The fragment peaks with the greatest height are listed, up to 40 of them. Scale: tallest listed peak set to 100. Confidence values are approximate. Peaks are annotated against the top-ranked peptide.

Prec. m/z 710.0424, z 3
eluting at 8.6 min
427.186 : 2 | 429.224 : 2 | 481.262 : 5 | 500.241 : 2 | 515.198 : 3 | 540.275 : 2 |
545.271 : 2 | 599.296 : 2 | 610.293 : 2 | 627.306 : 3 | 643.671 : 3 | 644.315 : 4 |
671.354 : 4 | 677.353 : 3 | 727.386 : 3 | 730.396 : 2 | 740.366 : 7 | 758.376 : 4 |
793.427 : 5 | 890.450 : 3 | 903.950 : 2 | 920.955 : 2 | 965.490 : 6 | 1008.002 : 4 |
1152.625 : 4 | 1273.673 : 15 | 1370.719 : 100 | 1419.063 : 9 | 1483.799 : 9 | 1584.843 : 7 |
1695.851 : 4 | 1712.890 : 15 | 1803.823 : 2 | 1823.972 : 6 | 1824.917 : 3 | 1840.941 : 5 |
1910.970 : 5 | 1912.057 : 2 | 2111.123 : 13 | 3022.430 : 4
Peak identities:
627.306,b6-H2O+
677.353,y13-NH3++
727.386,y7+
890.450,y8+
1008.002,y19++
1273.673,y12+
1370.719,y13+
1483.799,y14+
1584.843,y15+
1695.851,y16-NH3+
1712.890,y16+
1823.972,y17-NH3+
1840.941,y17+
1910.970,y18-NH3+
What it could be:
#1 ISSQQTIPPSAKYGGRHTVT (90%)
Mods: none
Molecular formula: C92H150N28O30
Calculated mass: 2127.1073 Da
Precursor mass error: -0.9 ppm
Intensity explained: 64%
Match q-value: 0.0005
Protein's organism: Mus musculus

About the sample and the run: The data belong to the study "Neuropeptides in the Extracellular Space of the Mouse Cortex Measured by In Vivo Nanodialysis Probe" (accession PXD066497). Material from Mus musculus was analysed. Digestion protocol: none (no protease). The instrument used was timsTOF Pro.